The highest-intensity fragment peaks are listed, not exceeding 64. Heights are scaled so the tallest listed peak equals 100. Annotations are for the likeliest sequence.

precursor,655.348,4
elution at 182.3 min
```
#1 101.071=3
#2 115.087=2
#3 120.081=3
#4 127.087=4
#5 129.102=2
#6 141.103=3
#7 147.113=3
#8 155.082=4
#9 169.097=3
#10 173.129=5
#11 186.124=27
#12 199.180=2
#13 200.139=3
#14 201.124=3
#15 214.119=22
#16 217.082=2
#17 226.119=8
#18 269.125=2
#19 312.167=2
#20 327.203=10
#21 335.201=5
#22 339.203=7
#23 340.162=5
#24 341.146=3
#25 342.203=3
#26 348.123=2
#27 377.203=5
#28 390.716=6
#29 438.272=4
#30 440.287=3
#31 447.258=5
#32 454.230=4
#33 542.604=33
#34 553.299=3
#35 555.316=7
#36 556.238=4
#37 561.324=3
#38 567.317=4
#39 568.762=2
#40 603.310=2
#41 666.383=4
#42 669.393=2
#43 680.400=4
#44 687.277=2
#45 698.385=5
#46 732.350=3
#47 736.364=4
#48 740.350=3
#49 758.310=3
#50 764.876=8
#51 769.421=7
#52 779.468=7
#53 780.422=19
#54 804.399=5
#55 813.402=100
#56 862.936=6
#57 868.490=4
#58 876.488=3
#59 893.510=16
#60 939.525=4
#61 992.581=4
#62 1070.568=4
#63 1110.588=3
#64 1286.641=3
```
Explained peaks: {"y_1": 147.113, "y_3": 377.203, "y_5": 561.324, "y_6": 698.385, "y_7": 769.421, "y_8": 868.490, "y_9": 939.525, "y_10": 1070.568, "y_12": 1286.641, "y_15^2": 736.364, "y_16^2": 764.876, "y_17^2": 813.402, "y_17^3": 542.604, "y_18^2": 862.936, "b_2": 214.119, "b_3": 327.203, "b_4": 440.287, "b_5": 555.316, "b_7": 780.422, "b_8": 893.510, "b_9": 992.581, "y_1-H2O": 129.102, "y_17-H2O^2": 804.399, "b_8-NH3": 876.488, "a_2": 186.124, "int PG-CO": 127.087, "int PG": 155.082, "int SE": 217.082, "int PQ": 226.119, "int PGGG": 269.125, "int PQL": 339.203, "int PGGGA": 340.162, "int DPQ": 341.146, "int LLD": 342.203, "int SEM": 348.123, "int PQLV": 438.272, "int LDPQ": 454.230, "Imm-Q": 101.071}
ID: NVLLDPQLVPGGGASEMAVAHALTEK selected as M+1
Conf.: 90%
Modifications: none
Calculated mass: 2616.3581 Da
Cleavages seen: 18 of 25
Source protein: T-complex protein 1 subunit gamma (CCT3, P49368)
Residues: 400-425
Organism: Homo sapiens

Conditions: The sample was taken from Homo sapiens. The peptides result from digestion with trypsin. Fragmented by HCD.